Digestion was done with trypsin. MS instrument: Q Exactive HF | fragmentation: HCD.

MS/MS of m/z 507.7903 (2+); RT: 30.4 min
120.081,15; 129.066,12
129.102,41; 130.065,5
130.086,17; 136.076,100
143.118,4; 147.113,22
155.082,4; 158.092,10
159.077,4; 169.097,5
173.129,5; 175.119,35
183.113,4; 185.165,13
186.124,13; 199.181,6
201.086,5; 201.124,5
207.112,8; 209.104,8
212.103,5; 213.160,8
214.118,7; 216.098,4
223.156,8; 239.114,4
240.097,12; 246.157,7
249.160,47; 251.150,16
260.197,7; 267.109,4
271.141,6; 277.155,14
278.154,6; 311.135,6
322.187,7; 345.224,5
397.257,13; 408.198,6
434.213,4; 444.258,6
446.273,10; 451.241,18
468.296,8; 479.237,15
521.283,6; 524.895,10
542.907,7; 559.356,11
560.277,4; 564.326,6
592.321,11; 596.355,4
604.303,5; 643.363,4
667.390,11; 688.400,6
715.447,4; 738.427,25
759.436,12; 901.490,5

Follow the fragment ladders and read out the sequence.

With a charge of 2+, the precursor at m/z 507.7903 amounts to 1013.566 Da as a neutral molecule.

y-ion ladder, read starting at the C-terminus, from H2O plus a proton (19.018):
y1 147.113: +128.095 = K
y2 260.197: +113.084 = L/I
y3 397.257: +137.060 = H
y4 468.296: +71.039 = A
y5 596.355: +128.059 = Q
y6 667.390: +71.035 = A
y7 738.427: +71.037 = A
y8 901.490: +163.063 = Y
Remaining mass between the last y ion and MH+: 113.08 = L/I

For the matched peptide, LYAAQAHLK, the calculated mass is 1013.566 Da. The steps do not tell L from I, so the letters chosen there are not shown by the ladders.

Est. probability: 99%
Annotation:
129.102  y1-H2O
130.086  y1-NH3
136.076  Y immonium
147.113  y1
249.160  a2
260.197  y2
271.141  internal-AAQ
277.155  b2
322.187  internal-AHL
397.257  y3
408.198  internal-AQAH
468.296  y4
596.355  y5
667.390  y6
738.427  y7
901.490  y8